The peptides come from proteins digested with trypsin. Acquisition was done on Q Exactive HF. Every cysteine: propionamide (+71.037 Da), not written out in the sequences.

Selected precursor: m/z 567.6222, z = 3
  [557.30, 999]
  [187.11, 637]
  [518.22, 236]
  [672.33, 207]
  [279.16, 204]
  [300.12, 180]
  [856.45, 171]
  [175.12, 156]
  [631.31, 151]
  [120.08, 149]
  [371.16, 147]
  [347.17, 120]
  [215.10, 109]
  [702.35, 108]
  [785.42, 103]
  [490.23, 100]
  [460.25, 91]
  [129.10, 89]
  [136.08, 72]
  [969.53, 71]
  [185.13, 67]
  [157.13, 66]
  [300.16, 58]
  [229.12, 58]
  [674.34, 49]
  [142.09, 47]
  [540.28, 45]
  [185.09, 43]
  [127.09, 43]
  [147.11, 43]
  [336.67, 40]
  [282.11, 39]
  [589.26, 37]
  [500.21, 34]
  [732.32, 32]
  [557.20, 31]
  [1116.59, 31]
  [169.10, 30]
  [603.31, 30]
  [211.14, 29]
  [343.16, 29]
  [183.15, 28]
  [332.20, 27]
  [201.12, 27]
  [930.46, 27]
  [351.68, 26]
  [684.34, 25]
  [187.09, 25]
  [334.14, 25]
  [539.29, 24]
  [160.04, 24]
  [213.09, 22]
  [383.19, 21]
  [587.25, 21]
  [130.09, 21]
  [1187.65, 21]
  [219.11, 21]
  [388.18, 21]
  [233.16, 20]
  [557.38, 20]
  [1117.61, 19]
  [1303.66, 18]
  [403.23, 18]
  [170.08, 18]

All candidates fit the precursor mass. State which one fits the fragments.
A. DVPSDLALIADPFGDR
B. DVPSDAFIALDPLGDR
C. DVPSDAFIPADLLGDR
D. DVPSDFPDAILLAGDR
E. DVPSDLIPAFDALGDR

Option B: DVPSDAFIALDPLGDR. In terms of matched b and y ions, the counts are 4 for A, 14 for B, 9 for C, 4 for D and 5 for E.

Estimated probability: 99%
Ion assignments: y5 (557.30) | a2 (187.11) | int. PSDAF (518.22) | y6 (672.33) | y5²⁺ (279.16) | int. PSD (300.12) | y8 (856.45) | y1 (175.12) | int. PSDAFI (631.31) | imm F (120.08) | int. PSDA (371.16) | y3 (347.17) | b2 (215.10) | y7 (785.42) | y4 (460.25) | y9 (969.53) | int. IA (185.13) | int. IA-CO (157.13) | int. ALD (300.16) | int. LD (229.12) | y5-NH3 (540.28) | int. PS (185.09) | y6²⁺ (336.67) | int. PSD-H2O (282.11) | b7 (732.32) | y10 (1116.59) | int. PL (211.14) | int. PL-CO (183.15) | int. AFI (332.20) | int. LD-CO (201.12) | int. DAF (334.14) | y5-H2O (539.29) | int. DP (213.09) | int. DPLG (383.19) | y11 (1187.65) | int. AF (219.11) | int. AFIA (403.23)